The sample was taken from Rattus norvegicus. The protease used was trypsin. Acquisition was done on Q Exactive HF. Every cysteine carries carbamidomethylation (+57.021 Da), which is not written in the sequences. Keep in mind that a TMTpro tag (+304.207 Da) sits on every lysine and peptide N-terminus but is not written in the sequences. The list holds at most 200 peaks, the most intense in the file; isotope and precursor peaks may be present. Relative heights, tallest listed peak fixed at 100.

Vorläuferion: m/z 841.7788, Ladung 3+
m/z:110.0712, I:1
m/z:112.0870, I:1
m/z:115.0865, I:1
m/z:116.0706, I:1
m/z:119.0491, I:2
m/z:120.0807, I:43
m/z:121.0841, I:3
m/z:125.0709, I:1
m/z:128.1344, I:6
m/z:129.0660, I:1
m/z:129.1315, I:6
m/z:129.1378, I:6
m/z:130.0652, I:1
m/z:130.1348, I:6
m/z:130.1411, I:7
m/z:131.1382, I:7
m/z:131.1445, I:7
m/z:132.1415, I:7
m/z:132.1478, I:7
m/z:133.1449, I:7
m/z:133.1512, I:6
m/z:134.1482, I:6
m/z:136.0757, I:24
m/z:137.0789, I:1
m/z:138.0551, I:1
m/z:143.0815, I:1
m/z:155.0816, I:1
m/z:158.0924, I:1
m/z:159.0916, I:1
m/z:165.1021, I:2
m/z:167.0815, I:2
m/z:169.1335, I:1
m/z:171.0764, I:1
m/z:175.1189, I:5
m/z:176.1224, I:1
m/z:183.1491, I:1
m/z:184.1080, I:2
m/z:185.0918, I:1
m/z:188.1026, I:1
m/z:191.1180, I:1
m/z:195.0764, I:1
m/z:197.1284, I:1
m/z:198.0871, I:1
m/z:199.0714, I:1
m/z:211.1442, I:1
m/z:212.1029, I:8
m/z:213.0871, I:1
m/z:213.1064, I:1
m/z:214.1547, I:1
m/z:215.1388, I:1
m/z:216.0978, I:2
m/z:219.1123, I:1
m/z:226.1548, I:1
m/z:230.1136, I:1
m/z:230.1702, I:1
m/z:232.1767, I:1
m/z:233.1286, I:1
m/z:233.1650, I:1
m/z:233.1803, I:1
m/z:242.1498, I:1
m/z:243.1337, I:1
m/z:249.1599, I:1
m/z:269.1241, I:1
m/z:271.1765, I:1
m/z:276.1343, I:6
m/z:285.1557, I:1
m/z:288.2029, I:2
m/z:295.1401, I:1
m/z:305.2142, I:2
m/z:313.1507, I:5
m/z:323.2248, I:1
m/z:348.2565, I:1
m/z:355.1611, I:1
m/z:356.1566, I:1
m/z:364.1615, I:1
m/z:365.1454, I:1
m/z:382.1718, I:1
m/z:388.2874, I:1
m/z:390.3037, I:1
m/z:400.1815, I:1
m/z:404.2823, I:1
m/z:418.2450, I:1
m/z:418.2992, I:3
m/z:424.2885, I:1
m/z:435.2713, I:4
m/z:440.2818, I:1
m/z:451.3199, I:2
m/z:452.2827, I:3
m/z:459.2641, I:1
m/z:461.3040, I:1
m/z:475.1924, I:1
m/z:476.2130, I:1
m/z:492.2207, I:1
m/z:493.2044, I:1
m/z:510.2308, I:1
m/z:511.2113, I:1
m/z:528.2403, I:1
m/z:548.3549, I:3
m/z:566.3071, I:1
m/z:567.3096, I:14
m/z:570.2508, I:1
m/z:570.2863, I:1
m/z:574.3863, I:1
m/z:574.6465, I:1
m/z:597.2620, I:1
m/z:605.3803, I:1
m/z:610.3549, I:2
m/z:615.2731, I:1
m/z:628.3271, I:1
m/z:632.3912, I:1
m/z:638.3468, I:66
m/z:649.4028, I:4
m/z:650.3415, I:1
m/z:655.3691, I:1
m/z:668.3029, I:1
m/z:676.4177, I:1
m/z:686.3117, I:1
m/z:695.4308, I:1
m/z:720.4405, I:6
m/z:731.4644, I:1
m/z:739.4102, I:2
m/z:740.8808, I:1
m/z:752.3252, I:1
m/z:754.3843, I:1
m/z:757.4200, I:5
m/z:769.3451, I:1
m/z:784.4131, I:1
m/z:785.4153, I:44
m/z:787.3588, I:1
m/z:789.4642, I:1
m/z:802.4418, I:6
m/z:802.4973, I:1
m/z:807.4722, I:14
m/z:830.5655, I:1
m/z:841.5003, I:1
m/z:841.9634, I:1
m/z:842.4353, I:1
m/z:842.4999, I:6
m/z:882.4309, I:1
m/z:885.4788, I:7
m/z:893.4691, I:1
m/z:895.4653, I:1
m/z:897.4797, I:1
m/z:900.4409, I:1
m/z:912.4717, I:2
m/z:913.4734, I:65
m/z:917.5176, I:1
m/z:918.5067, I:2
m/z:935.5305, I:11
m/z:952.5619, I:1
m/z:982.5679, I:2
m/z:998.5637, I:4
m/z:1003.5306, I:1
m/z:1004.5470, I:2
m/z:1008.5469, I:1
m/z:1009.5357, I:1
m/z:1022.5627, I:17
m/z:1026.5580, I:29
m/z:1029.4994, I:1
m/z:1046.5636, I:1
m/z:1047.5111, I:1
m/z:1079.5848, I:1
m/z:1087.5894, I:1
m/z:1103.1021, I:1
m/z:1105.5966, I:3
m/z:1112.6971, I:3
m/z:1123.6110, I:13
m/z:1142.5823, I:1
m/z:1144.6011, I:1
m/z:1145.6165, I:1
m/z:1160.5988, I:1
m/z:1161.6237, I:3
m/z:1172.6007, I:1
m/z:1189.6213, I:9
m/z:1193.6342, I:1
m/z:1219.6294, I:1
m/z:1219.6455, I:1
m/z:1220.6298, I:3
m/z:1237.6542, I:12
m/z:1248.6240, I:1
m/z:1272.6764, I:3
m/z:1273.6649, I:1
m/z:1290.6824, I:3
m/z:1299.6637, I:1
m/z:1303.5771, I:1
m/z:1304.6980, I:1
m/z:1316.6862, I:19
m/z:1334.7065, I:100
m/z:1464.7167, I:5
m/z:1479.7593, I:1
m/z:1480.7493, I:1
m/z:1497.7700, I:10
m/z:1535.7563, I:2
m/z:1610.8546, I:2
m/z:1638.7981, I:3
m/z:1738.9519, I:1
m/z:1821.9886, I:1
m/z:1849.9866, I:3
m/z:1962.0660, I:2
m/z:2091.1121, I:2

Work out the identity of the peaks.
175.1189: y1 +R; 288.2029: y2 +L; 435.2713: y3 +F; 548.3549: y4 +L; 649.4028: y5 +T; 720.4405: y6 +A; 807.4722: y7 +S; 935.5305: y8 +Q; 1022.5627: y9 +S; 1123.6110: y10 +T; 1237.6542: y11 +N; 1334.7065: y12 +P; 1497.7700: y13 +Y; 1610.8546: y14 +L; 452.2827: b1 +F; 567.3096: b2 +D; 638.3468: b3 +A; 785.4153: b4 +F; 913.4734: b5 +Q; 1026.5580: b6 +L; 1189.6213: b7 +Y; 158.0924: y1-NH3; 271.1765: y2-NH3; 418.2450: y3-NH3; 789.4642: y7-H2O; 917.5176: y8-H2O; 918.5067: y8-NH3; 459.2641: y8-H2O++; 1004.5470: y9-H2O; 1105.5966: y10-H2O; 1219.6455: y11-H2O; 1220.6298: y11-NH3; 1316.6862: y12-H2O; 1479.7593: y13-H2O; 1480.7493: y13-NH3; 740.8808: y13-NH3++; 895.4653: b5-H2O; 1008.5469: b6-H2O; 1009.5357: b6-NH3; 1172.6007: b7-NH3; 424.2885: a1; 610.3549: a3; 757.4200: a4; 885.4788: a5; 998.5637: a6; 1161.6237: a7; 184.1080: PN-CO internal; 188.1026: NT-CO internal; 191.1180: AF-CO internal; 197.1284: TL-H2O internal; 198.0871: NT-H2O internal; 212.1029: PN internal; 214.1547: QL-CO internal; 215.1388: TL internal; 216.0978: NT internal; 219.1123: AF internal; 242.1498: QL internal; 276.1343: FQ internal; 295.1401: PNT-H2O internal; 313.1507: PNT internal; 400.1815: PNTS internal; 476.2130: YPNT internal; 528.2403: PNTSQ internal; 615.2731: PNTSQS internal; 112.0870: immonium R-NH3; 120.0807: immonium F; 136.0757: immonium Y; 305.2142: tag ion; 128.1344: tag reporter; 129.1315: tag reporter; 129.1378: tag reporter; 130.1348: tag reporter; 130.1411: tag reporter; 131.1382: tag reporter; 131.1445: tag reporter; 132.1415: tag reporter; 132.1478: tag reporter; 133.1449: tag reporter; 133.1512: tag reporter; 134.1482: tag reporter; 121.0841: immonium F iso1; 137.0789: immonium Y iso1; 176.1224: y1 iso1; 213.1064: PN internal iso1

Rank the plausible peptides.
FDAFQLYPNTSQSATLFLR (99%)

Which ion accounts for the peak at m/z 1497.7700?
The identity of the m/z 1497.7700 peak is y13: the last 13 residues (YPNTSQSATLFLR), charge 1+.

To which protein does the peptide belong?
Striated muscle-specific serine/threonine-protein kinase (Speg, Q63638), residues 3170 to 3188.

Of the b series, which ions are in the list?
b1, b2, b3, b4, b5, b6 and b7.

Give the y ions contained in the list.
y1, y2, y3, y4, y5, y6, y7, y8, y9, y10, y11, y12, y13 and y14.